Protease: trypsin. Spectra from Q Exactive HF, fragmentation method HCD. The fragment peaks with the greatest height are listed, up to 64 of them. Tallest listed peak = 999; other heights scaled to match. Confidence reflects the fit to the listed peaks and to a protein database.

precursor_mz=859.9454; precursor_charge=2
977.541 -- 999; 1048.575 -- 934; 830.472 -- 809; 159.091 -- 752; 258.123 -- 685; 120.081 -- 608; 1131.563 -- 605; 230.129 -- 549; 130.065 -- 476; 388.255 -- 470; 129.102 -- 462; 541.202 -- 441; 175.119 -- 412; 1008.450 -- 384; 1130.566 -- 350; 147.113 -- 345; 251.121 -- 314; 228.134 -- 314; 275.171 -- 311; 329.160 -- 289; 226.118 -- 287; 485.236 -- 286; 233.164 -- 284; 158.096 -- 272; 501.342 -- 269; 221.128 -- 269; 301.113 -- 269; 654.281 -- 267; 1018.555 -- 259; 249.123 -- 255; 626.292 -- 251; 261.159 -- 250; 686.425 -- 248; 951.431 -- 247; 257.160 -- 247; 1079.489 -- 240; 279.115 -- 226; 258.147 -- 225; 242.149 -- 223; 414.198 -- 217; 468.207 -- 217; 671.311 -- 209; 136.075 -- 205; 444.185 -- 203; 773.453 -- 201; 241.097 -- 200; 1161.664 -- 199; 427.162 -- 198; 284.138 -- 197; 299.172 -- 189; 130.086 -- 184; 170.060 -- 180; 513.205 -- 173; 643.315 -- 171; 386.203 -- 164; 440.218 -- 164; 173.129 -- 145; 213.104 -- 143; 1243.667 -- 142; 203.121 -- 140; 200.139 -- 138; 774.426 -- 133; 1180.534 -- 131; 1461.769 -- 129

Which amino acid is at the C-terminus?
K, lysine.

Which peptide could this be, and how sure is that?
WAADNLAFGSGGALLQK (0.99)

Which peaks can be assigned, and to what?
  977.54 y10
  1048.58 y11
  830.47 y9
  159.09 immonium W
  258.12 b2
  120.08 immonium F
  230.13 a2
  388.26 y3
  129.10 y1-H2O
  541.20 b5-NH3
  147.11 y1
  228.13 NL internal
  275.17 y2
  329.16 b3
  501.34 y4
  301.11 ADN internal
  654.28 b6-NH3
  686.43 y7
  257.16 y2-H2O
  258.15 y2-NH3
  242.15 LQ internal
  414.20 ADNL internal
  671.31 b6
  444.19 b4
  773.45 y8
  1161.66 y12
  299.17 NLA internal
  130.09 y1-NH3
  643.32 a6
  200.14 NL-CO internal
  1461.77 y15

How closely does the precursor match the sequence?
The calculated m/z comes out at 859.9467, for an error of -1.5 ppm.